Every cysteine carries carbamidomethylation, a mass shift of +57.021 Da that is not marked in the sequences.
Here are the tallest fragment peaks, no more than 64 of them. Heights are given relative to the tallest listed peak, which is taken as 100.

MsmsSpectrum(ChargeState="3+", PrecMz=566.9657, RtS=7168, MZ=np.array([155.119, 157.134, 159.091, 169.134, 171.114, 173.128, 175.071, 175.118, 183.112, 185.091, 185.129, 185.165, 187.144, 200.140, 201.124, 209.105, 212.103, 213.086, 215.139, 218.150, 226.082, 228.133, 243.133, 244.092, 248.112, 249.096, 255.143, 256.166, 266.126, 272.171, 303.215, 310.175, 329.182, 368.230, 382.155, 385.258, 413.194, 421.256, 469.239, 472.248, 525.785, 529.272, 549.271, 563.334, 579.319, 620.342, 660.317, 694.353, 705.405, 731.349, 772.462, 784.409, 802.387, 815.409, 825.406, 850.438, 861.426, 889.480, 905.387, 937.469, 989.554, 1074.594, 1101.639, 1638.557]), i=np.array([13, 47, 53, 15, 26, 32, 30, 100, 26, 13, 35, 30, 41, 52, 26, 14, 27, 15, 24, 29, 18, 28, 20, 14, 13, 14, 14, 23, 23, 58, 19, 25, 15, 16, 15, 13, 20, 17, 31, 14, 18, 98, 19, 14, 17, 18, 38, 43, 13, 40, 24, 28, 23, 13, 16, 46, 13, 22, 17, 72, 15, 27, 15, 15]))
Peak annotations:
y1: 175.118
y5: 529.272
y2: 272.171
a2: 157.134
y7: 731.349
y6: 660.317
b2: 185.129
b8: 784.409
b3: 256.166
y8: 802.387
y2-NH3: 255.143
y4: 472.248
Suggested sequence: ALAVNLSDLAAMGAEPR
Confidence: 99%
Mods: none
Theoretical neutral mass: 1697.8771 Da
Bond coverage: 10 of 16
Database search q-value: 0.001
Protein: Thiamine-monophosphate kinase (thiL, Q1LIV7)
Location: 70-86
Neutral mass: 1697.875 Da

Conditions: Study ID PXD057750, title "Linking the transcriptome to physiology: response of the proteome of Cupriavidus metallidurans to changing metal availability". Sample origin: Cupriavidus metallidurans CH34. Recorded for this sample: medium: Tris-buffered mineral salt medium with sodium gluconate. Proteolysis was carried out with trypsin. Mass spectrometer: Orbitrap Exploris 480. Fragmentation method: HCD.